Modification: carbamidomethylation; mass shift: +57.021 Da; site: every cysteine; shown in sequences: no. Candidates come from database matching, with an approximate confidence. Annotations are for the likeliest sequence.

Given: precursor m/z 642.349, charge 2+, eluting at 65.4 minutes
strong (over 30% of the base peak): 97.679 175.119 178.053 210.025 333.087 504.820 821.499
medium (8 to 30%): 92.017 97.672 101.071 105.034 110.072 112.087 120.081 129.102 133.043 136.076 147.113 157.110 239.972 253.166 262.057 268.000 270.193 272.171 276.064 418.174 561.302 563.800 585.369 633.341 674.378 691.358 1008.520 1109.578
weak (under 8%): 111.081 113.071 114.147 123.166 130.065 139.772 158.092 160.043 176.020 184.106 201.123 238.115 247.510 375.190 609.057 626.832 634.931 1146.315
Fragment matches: {"y1 +R": 175.119, "y5": 585.369, "y9++": 504.820, "b2 +CD": 276.064, "b3 +G": 333.087, "b9": 1008.520, "b10 +T": 1109.578, "y1-H2O": 157.110, "y1-NH3": 158.092, "y7-NH3": 821.499, "a1": 133.043, "parent-H2O++": 633.341, "immonium R-NH3": 112.087}
Proposed sequence: CDGLPRPIVTR
Assignment confidence: 98%
Mods: only the fixed ones; Formula: C54H94N18O16S; Share of listed intensity explained: 39%; Taxon: Leishmania tarentolae; Measured neutral mass: 1282.683 Da; Residues the ladder does not order: C1-D2, L4-R6, P7-V9

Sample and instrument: The study's record names Leishmania tarentolae and Trypanosoma cruzi cruzi. Proteolytic enzyme: trypsin. The instrument was Q Exactive, and the fragmentation method was HCD.